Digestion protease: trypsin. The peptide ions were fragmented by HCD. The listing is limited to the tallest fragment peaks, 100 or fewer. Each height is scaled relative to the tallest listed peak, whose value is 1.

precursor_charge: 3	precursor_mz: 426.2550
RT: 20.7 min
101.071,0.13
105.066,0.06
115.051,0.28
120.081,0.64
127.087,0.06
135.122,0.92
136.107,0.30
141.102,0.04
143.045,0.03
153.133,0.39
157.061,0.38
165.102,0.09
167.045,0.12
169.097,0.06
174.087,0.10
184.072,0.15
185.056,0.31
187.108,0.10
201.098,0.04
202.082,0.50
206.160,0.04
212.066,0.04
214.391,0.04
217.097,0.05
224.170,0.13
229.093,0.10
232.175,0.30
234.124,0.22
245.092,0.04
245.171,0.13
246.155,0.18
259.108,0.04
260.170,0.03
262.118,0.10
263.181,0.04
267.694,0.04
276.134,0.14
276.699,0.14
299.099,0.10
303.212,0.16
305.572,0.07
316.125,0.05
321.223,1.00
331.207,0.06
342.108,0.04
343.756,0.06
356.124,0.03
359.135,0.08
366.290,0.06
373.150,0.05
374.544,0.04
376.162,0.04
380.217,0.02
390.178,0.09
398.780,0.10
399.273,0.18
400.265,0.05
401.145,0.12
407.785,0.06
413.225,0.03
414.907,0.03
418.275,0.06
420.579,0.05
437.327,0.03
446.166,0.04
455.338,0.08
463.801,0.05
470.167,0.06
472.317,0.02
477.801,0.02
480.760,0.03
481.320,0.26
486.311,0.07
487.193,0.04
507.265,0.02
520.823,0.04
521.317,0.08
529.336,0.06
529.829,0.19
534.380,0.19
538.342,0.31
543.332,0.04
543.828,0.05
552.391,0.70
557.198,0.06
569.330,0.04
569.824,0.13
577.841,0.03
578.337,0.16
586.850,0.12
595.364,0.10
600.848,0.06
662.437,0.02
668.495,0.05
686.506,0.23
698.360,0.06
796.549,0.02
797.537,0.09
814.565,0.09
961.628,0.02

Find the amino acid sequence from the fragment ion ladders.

Converting the precursor at m/z 426.2550 (3+) to neutral mass gives 1275.743 Da.

y ladder as read from the C-terminus, with water plus a proton (19.018) as the base:
y1 153.133: +134.115 = K(+6.02)
y2 224.170: +71.037 = A
y3 321.223: +97.053 = P
y4 455.338: +134.115 = K(+6.02)
y5 552.391: +97.053 = P
y6 686.506: +134.115 = K(+6.02)
y7 814.565: +128.059 = Q
y8 961.628: +147.063 = F
From the last y ion to the whole peptide (MH+): 315.12 = tentatively E + W, order unknown

Reading from the N-terminal end, the b series starts at a proton (1.007):
b2 202.082: +201.075 = tentatively N + S, order unknown
b3 316.125: +114.043 = N

So far the sequence reads [gap 201.075]NFQK[Label:13C(6)]PK[Label:13C(6)]PAK[Label:13C(6)], with masses in place of the unread parts.

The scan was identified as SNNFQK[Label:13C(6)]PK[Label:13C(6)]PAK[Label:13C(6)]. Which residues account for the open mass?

- SN: calculated 201.075, observed 201.075
Its calculated mass is 1275.743 Da, and the precursor gives 1275.743.

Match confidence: 0.99
Peak annotations: {"321.223": "y3", "135.122": "y1-H2O", "552.391": "y5", "120.081": "immonium F", "202.082": "b2", "153.133": "y1", "538.342": "y9 2+", "185.056": "b2-NH3", "232.175": "internal K[Label:13C(6)]P", "136.107": "y1-NH3", "481.320": "y8 2+", "686.506": "y6", "234.124": "internal NF-CO", "529.829": "y9-NH3 2+", "399.273": "y7-NH3 2+", "303.212": "y3-H2O", "184.072": "b2-H2O", "276.699": "y5 2+", "276.134": "internal FQ", "224.170": "y2", "101.071": "immonium Q", "586.850": "y10-NH3 2+", "595.364": "y10 2+", "229.093": "internal NN", "174.087": "a2", "262.118": "internal NF", "299.099": "b3-NH3", "814.565": "y7", "390.178": "internal NFQ", "797.537": "y7-NH3", "455.338": "y4", "343.756": "y6 2+", "407.785": "y7 2+", "169.097": "internal PA", "366.290": "internal K[Label:13C(6)]PK[Label:13C(6)]", "420.579": "parent-NH3 3+", "316.125": "b3", "400.265": "internal PK[Label:13C(6)]PA", "263.181": "internal QK[Label:13C(6)]", "446.166": "b4-NH3", "201.098": "internal NN-CO", "376.162": "internal NNF", "206.160": "y2-H2O", "141.102": "internal PA-CO", "437.327": "y4-H2O", "961.628": "y8"}